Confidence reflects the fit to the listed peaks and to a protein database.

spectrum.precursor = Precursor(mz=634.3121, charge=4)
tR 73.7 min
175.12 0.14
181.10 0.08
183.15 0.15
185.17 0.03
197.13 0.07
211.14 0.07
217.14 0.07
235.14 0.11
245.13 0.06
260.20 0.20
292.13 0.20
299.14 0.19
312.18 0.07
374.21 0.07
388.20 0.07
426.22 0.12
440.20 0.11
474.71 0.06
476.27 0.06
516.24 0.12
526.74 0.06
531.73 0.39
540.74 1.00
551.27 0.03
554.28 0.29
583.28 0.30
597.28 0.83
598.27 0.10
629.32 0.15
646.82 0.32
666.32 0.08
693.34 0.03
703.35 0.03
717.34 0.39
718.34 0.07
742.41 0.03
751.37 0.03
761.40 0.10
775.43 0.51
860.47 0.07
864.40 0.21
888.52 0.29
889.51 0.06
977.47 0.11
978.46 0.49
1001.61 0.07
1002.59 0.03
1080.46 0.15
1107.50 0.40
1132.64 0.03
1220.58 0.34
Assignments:
- y1+, 175.12
- y2+, 312.18
- y3+, 426.22
- y4+, 554.28
- y5+, 717.34
- y6+, 864.40
- y7+, 978.46
- y8+, 1107.50
- y9+, 1220.58
- b6+, 761.40
- b7+, 860.47
- y10-NH3++, 666.32
- int. PIY, 374.21
Assignment: MKQPIYVYYQLENFYQNHR 0.99
Modified residues: none
Molecular formula: C118H168N30O31S
Bonds covered: 11 of 18
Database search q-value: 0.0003

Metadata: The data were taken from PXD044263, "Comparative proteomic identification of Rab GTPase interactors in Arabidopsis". The sample under study is from Arabidopsis thaliana. Sample conditions: strain: Col-0; material: roots; treatment: naphthyl acetic acid; dose: 5 µM; time: 3 days after treatment (17 days growth); medium: 0.3x Murashige and Skoog, 1% sucrose, liquid; extract: anti-GFP co-immunoprecipitation of crosslinked microsomes. The proteins were cleaved with trypsin. Spectra from Q Exactive.